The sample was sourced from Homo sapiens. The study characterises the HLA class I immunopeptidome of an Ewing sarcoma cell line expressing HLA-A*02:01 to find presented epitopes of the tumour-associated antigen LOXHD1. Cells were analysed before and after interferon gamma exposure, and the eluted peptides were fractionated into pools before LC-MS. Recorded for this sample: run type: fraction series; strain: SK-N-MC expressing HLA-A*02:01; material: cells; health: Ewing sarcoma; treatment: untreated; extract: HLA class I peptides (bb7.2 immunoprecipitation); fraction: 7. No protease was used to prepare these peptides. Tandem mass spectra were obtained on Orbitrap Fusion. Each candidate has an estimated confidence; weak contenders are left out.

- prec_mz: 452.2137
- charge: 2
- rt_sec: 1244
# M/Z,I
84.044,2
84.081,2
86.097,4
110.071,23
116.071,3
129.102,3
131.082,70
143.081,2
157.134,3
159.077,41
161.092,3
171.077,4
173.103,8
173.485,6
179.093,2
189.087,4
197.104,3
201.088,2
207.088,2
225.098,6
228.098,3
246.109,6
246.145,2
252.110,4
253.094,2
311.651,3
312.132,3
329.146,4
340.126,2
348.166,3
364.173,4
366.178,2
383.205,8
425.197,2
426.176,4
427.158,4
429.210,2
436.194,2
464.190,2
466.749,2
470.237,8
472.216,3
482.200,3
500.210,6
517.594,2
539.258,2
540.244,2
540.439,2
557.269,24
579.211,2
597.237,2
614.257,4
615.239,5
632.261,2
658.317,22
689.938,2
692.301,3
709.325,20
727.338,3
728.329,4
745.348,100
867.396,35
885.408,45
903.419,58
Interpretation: SASTSSHNL
Certainty: firm
Modified residues: none; Chemical formula: C35H58N12O16; Calculated mass: 902.4094 Da; Bonds covered: 6 of 8; From protein: Matrin-3 (MATR3, P43243); Location: 75-83; Taxon: Homo sapiens; Neutral mass: 902.413 Da
Interpreted peaks: [(246.15, "y2 +NL"), (383.21, "y3 +H"), (470.24, "y4 +S"), (557.27, "y5 +S"), (658.32, "y6 +T"), (745.35, "y7 +S"), (159.08, "b2 +SA"), (246.11, "b3 +S"), (366.18, "y3-NH3"), (539.26, "y5-H2O"), (540.24, "y5-NH3"), (727.34, "y7-H2O"), (728.33, "y7-NH3"), (364.17, "y7-H2O^2+"), (228.10, "b3-H2O"), (329.15, "b4-H2O"), (131.08, "a2"), (903.42, "p"), (161.09, "int ST-CO"), (171.08, "int ST-H2O"), (189.09, "int ST"), (197.10, "int SH-CO"), (207.09, "int SH-H2O"), (225.10, "int SH"), (252.11, "int HN"), (312.13, "int SSH"), (426.18, "int SSHN"), (86.10, "L/I immonium"), (110.07, "H immonium")]